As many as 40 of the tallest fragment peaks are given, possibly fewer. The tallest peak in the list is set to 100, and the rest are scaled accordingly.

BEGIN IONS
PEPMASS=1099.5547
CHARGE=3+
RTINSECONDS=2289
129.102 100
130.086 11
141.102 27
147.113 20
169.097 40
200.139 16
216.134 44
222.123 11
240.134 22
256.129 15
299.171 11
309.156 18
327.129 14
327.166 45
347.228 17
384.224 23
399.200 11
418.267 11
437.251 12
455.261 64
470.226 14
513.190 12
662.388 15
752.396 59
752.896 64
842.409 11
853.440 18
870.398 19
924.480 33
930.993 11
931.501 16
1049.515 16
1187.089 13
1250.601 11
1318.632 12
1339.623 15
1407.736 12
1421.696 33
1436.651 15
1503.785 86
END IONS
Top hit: APASKPETAAPNDAN[Deamidated]GTAKPPFLSGENPFATVK [0.90]
Elemental formula: C146H226N38O49
Mass error: +1.9 ppm
Intensity explained: 89%
Bonds covered: 13 of 32
Protein's organism: Homo sapiens
Precursor neutral mass: 3295.642 Da
Peak assignments: 129.102 y1-H2O+, 1503.785 y14+, 455.261 b5+, 752.896 y14++ isotope, 752.396 y14++, 327.166 b4+, 216.134 SK internal, 169.097 b2+, 1421.696 y28++, 924.480 b10+, 141.102 a2+, 384.224 PASK internal, 240.134 b3+, 147.113 y1+, 853.440 b9+, 309.156 b4-H2O+, 347.228 y3+, 931.501 y18++ isotope, 200.139 AK internal, 662.388 y6+, 256.129 PAS internal, 470.226 PETAA internal, 327.129 PND internal, 1187.089 y23++, 437.251 b5-H2O+, 513.190 PNDAN[Deamidated] internal, 130.086 y1-NH3+, 418.267 y4+, 1250.601 b13+, 299.171 a4+, 930.993 y18++, 222.123 b3-H2O+

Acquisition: The sample was taken from Homo sapiens. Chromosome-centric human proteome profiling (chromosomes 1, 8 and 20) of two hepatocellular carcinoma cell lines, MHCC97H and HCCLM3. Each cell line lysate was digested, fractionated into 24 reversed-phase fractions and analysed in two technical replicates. Conditions of this sample: run type: fraction series; strain: MHCC97H; material: cells; health: hepatocellular carcinoma; method: Q Exactive, data-dependent LC-MS/MS. Fragmentation = HCD.